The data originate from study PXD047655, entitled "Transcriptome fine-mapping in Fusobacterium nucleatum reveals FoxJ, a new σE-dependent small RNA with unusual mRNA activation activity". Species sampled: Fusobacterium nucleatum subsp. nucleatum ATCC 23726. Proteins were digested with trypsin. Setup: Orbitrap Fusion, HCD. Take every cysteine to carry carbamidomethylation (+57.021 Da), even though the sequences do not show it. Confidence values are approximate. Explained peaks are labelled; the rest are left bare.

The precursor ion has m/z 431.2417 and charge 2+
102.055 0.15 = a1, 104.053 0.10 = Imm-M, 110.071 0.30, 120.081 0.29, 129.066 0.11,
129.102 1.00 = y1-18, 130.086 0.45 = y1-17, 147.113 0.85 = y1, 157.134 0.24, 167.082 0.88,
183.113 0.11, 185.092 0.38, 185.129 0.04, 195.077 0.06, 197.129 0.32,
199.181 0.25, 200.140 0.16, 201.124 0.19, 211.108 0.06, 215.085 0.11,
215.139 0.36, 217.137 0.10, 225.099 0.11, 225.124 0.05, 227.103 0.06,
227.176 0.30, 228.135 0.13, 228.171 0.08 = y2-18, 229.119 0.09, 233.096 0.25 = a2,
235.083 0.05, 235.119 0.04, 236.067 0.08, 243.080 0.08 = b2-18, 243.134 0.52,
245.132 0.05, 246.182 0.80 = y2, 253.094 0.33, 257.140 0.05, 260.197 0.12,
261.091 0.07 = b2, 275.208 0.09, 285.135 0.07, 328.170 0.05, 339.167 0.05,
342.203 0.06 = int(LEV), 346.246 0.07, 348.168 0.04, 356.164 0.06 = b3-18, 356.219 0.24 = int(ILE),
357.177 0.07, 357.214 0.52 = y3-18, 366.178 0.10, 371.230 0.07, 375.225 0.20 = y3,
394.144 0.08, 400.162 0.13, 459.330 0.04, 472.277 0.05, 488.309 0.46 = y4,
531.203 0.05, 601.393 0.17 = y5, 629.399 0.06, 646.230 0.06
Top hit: EMILEVK (very strong, 99%)
Elemental formula: C38H68N8O12S
Calculated monoisotopic mass: 860.4677 Da
Precursor error: +1.3 ppm
Intensity explained: 44%
Bonds covered: 5 of 6
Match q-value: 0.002
From protein: Galactose/methyl galactoside import ATP-binding protein MglA (mglA, Q8REE1)
Species: Fusobacterium nucleatum
Precursor neutral mass: 860.469 Da